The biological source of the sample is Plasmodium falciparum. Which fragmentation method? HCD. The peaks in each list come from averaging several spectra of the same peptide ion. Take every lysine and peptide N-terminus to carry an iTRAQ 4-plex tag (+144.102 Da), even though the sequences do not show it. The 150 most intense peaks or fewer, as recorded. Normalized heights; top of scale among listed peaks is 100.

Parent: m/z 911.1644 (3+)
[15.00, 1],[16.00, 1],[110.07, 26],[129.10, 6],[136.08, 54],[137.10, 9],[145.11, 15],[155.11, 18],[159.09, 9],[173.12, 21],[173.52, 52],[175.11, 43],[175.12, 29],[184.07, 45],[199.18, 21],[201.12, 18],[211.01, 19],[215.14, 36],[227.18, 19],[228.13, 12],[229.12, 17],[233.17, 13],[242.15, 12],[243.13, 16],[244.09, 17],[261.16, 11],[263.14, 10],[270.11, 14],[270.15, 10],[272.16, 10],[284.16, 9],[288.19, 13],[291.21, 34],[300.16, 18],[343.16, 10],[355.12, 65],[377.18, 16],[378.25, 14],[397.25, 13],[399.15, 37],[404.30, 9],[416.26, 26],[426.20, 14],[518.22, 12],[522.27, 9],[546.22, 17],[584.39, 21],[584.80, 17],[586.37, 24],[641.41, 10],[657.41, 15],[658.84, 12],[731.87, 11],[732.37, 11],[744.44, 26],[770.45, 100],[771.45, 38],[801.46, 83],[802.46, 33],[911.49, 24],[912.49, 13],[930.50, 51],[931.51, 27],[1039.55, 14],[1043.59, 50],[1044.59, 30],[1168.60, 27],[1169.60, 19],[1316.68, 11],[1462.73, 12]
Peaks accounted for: 175.12 is y1, 416.26 is y3, 586.37 is y5, 657.41 is y6, 744.44 is y7, 801.46 is y8, 930.50 is y9, 1043.59 is y10, 584.39 is b4, 641.41 is b5, 770.45 is b6, 1039.55 is b9, 1168.60 is b10, 1462.73 is b12, 242.15 is AAV internal, 270.11 is PGD internal, 300.16 is LEG internal, 399.15 is EPGD internal, 546.22 is PGDEF internal, 145.11 is intact tag, 771.45 is b6 13C, 802.46 is y8 13C, 931.51 is y9 13C, 1044.59 is y10 13C, 1169.60 is b10 13C
Likeliest peptide: IVVQGEPGDEFFIILEGSAAVLQR
ID confidence: 0.99
Modified residues: only the fixed ones
Calculated monoisotopic mass: 2730.4714 Da